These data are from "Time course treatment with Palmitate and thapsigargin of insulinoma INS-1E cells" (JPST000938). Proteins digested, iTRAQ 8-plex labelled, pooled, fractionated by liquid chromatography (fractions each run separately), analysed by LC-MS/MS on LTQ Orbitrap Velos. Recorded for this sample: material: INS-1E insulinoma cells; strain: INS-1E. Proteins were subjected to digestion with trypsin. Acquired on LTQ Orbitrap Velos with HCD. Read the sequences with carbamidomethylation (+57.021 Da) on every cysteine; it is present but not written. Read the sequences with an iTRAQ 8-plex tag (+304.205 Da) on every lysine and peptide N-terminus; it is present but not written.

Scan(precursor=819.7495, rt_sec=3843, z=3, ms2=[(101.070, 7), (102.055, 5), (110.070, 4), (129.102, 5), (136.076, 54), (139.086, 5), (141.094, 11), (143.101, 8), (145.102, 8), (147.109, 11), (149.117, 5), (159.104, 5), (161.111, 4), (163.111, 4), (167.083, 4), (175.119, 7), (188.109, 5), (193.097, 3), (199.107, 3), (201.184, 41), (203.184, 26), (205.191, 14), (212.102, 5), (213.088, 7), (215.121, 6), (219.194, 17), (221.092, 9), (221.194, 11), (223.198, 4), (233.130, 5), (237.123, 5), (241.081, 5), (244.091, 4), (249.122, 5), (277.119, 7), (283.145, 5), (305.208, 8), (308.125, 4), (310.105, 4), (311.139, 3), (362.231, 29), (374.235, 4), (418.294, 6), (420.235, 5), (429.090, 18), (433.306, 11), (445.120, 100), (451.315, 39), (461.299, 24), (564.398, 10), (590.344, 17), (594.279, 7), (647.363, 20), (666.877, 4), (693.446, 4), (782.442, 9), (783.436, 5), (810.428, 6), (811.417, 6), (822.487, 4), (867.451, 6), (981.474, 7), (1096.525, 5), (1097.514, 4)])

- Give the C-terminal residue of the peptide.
  Lysine (K).

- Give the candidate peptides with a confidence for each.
  GVEGYGNDQTYFEEIK
Reliability: confident, 99%

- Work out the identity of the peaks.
  Q immonium (101.070), E immonium (102.055), Y immonium (136.076), tag ion (305.208), b1+ (362.231), a2+ (433.306), y1+ (451.315), b2+ (461.299), y2+ (564.398), b3+ (590.344), b4+ (647.363), y3+ (693.446), a5+ (782.442), a5+ 13C (783.436), b5+ (810.428), y4+ (822.487), b6+ (867.451), b7+ (981.474), b8+ (1096.525), b8+ 13C (1097.514)

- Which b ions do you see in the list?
  b1, b2, b3, b4, b5, b6, b7 and b8.